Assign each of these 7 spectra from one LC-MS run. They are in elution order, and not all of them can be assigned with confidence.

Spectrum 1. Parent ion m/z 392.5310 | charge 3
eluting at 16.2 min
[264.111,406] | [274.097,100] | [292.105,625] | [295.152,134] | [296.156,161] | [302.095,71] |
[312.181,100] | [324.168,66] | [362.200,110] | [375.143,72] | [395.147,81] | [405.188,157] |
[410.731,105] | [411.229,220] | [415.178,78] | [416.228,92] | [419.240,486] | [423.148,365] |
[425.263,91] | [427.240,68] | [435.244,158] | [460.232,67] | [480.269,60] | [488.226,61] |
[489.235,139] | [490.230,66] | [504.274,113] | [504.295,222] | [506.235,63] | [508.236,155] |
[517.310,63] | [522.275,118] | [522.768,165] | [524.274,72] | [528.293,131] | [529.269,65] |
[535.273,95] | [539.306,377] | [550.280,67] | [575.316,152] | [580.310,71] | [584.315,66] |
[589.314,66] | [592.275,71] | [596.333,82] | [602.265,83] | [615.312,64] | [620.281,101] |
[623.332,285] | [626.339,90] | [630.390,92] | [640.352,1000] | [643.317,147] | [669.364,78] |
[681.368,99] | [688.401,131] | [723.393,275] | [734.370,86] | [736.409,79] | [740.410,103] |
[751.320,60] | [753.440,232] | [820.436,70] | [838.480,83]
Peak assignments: y2 +HR at 312.181 | y3 +L at 425.263 | y4 +N at 539.306 | y5 +T at 640.352 | y6 +L at 753.440 | y9^2+ +GD[-18.0106]H at 522.768 | b4 at 423.148 | b7 +LTN at 751.320 | y2-17 at 295.152 | y4-17 at 522.275 | y5-17 at 623.332 | y6-17 at 736.409 | GD[-18.0106]H internal at 292.105 | GD[-18.0106]HL internal at 405.188
Peptide matches:
- MGD[-18.0106]HLTNLHR 85%
- other 15%

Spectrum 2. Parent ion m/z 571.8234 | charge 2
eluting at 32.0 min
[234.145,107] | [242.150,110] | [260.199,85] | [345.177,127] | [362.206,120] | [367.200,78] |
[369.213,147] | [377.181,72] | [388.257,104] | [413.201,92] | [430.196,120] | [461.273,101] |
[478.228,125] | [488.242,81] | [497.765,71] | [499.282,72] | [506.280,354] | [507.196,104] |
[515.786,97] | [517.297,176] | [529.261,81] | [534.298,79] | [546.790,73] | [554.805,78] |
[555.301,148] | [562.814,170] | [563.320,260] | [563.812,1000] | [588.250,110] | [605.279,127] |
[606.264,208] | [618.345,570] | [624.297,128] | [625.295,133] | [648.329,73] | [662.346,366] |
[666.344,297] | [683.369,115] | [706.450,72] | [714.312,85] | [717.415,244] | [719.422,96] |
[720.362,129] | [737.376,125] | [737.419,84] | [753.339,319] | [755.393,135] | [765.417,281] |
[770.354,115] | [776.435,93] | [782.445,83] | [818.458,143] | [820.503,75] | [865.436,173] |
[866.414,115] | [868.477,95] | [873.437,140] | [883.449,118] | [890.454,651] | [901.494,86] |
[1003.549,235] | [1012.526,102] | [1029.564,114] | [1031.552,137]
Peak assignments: y3 +LQK at 388.257 | y4 +E at 517.297 | y5 +T at 618.345 | y6 +V at 717.415 | y7 +T at 818.458 | y8 +T[-18.0106] at 901.494 | y9 +Q at 1029.564 | b2 +IQ at 242.150 | b7 at 755.393 | b8 +L at 868.477 | y9-17 at 1012.526 | y9-18^2+ at 506.280 | b7-18 at 737.376 | prec-18^2+ at 562.814
Peptide matches:
- IQT[-18.0106]TVTELQK 85%
- other 15%

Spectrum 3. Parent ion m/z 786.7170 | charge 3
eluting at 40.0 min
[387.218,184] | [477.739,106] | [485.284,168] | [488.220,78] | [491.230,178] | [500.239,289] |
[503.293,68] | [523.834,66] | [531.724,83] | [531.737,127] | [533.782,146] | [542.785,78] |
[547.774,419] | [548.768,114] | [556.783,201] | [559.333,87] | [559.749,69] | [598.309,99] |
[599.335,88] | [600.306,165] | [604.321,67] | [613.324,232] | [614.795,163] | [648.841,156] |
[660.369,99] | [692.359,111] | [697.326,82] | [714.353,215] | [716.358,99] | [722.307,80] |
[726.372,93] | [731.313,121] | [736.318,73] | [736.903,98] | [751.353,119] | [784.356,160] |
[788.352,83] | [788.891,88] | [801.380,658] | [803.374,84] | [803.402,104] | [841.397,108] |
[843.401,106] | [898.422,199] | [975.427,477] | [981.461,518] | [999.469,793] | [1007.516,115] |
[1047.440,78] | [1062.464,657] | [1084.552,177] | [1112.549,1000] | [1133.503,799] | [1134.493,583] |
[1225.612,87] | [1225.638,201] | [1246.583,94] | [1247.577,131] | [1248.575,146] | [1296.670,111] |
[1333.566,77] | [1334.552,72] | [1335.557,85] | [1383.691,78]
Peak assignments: y4 at 503.293 | y5 +D[-18.0106] at 600.306 | y6 +N at 714.353 | y7 +S at 801.380 | y8 +C[+71.0371] at 975.427 | y8^2+ at 488.220 | y9 +S at 1062.464 | y9^2+ at 531.737 | y10 +A at 1133.503 | y11 +I at 1246.583 | b3 +MVR at 387.218 | b5 +PN at 598.309 | b6 +Q at 726.372 | b7 +D at 841.397 | b8 +G at 898.422 | b9 +T at 999.469 | b9^2+ at 500.239 | b10 +L at 1112.549 | b10^2+ at 556.783 | b11 +I at 1225.638 | b11^2+ at 613.324 | b12 +A at 1296.670 | b12^2+ at 648.841 | b13 +S at 1383.691 | b13^2+ at 692.359 | y4-18 at 485.284 | y6-17 at 697.326 | y7-17 at 784.356 | y11-18^2+ at 614.795 | b9-18 at 981.461 | b9-18^2+ at 491.230 | b10-18^2+ at 547.774 | b11-18^2+ at 604.321 | a10 at 1084.552 | y11 M+1 at 1247.577 | y11 M+2 at 1248.575
Peptide matches:
- MVRPNQDGTLIASC[+71.0371]SND[-18.0106]QTVR 50%
- MVRPNQDGTLIASC[+71.0371]SNDQT[-18.0106]VR 35%
- other 15%

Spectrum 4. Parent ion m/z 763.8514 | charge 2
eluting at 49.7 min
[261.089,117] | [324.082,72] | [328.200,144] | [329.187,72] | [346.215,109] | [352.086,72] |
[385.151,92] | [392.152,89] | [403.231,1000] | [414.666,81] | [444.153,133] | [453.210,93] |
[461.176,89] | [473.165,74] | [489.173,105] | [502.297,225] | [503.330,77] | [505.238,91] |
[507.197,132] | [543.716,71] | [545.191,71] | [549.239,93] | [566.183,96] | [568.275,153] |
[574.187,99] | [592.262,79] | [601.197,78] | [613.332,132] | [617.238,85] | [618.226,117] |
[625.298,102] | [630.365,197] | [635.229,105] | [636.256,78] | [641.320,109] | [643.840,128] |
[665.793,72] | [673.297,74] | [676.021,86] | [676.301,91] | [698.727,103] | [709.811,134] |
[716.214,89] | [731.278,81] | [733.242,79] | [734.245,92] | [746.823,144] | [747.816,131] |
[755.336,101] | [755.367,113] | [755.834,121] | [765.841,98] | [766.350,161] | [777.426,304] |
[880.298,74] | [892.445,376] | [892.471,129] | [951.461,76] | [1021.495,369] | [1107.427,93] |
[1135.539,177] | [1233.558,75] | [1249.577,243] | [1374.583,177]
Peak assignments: y3 +QAK at 346.215 | y4 +G at 403.231 | y5 +V at 502.297 | y6 +Q at 630.365 | y7 +F at 777.426 | y8 +D at 892.445 | y9 +E at 1021.495 | y10 +N at 1135.539 | y10^2+ at 568.275 | y11 +N at 1249.577 | y11^2+ at 625.298 | b3 +YNN at 392.152 | b5 +NE at 635.229 | y3-18 at 328.200 | y3-17 at 329.187 | y6-17 at 613.332 | y12-18^2+ at 673.297 | b2-17 at 261.089 | b4-17 at 489.173 | b5-18 at 617.238 | b5-17 at 618.226 | b6-17 at 733.242 | b7-17 at 880.298 | b9-17 at 1107.427 | prec-17^2+ at 755.336 | NNED internal at 473.165 | prec-17^2+ M+1 at 755.834
Peptide matches:
- YNNNEDFQVGQAK 99%

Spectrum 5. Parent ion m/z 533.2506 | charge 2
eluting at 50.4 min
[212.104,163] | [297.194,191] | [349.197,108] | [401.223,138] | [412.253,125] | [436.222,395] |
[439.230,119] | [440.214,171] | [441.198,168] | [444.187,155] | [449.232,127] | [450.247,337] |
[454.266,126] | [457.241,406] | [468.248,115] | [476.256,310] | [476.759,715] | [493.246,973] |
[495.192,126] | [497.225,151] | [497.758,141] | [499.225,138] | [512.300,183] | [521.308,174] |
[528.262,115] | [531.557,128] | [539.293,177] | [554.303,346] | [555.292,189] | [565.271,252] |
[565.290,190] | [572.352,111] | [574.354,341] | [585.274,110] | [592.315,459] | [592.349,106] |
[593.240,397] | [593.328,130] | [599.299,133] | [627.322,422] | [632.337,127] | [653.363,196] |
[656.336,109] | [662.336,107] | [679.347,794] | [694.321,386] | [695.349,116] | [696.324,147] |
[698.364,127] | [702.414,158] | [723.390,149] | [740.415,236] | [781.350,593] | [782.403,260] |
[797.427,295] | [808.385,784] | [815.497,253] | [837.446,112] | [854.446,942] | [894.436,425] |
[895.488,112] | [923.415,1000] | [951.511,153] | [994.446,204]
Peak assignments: y3 +MAK at 349.197 | y4 +S at 436.222 | y5 +G at 493.246 | y6 +V at 592.315 | y7 +S at 679.347 | y8 +E at 808.385 | y9 +D at 923.415 | y10 +A at 994.446
Peptide matches:
- AADESVGSMAK 99%

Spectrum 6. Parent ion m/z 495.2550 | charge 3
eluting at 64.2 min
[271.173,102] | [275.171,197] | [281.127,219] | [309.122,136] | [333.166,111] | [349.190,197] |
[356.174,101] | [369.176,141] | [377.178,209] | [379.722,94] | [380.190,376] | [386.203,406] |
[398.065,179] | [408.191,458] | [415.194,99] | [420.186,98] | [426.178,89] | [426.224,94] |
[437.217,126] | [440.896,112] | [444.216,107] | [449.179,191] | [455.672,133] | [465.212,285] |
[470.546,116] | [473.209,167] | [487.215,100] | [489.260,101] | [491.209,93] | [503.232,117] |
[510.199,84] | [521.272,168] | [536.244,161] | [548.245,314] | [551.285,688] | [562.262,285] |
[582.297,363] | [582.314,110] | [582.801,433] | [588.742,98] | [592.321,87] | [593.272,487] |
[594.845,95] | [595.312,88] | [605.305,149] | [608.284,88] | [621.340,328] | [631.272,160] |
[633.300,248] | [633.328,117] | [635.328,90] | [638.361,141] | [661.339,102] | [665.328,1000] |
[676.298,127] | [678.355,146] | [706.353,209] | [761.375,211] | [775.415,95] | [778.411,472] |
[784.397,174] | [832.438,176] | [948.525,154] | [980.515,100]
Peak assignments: y2 +QK at 275.171 | y4 +FE at 551.285 | y5 +N at 665.328 | y5^2+ at 333.166 | y6 +I at 778.411 | y8 +GI at 948.525 | b4 at 309.122 | b5 +V at 408.191 | b6 +Q at 536.244 | b7 +G at 593.272 | b8 +I at 706.353 | y3-18 at 386.203 | y6-17 at 761.375 | a4 at 281.127 | a8 at 678.355 | prec-18^3+ at 489.260
Peptide matches:
- GD[-18.0106]GPVQGIINFEQK 80%
- other 20%

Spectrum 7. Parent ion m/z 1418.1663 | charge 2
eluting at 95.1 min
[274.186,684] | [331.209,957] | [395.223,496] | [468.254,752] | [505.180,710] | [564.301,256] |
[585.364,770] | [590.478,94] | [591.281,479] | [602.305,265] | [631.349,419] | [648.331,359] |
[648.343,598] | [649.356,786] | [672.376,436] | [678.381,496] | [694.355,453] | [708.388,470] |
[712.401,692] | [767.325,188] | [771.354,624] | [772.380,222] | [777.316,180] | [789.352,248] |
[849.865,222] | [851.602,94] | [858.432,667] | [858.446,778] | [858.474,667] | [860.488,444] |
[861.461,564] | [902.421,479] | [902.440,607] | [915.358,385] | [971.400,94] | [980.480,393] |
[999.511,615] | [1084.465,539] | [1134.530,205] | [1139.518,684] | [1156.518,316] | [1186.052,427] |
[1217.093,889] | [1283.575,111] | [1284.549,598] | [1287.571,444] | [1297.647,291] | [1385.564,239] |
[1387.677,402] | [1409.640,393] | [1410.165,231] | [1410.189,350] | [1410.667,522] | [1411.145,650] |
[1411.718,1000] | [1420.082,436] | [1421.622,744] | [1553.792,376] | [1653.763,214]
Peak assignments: y2 +VR at 274.186 | y3 +G at 331.209 | y7 at 767.325 | y9 +GM[+15.9949] at 971.400 | y10 +L at 1084.465 | y13 +GAA at 1283.575 | b4 at 468.254 | b8 at 858.446 | b12 at 1297.647 | prec-17^2+ at 1409.640
Peptide matches:
- WLPAAATFPVQDPASGAALGM[+15.9949]VADC[+47.9847]GVR 35%
- other 65%

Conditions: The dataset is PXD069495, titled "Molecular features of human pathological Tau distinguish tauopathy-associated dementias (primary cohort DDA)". organism=Homo sapiens. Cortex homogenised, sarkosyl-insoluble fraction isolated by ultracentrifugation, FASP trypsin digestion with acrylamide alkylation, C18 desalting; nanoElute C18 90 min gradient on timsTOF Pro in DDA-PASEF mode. Sample details: material: cerebral cortex; clinical group: Alzheimer disease; extract: sarkosyl-insoluble fraction. Proteins were subjected to digestion with trypsin. The mass spectrometer used for acquisition was timsTOF Pro.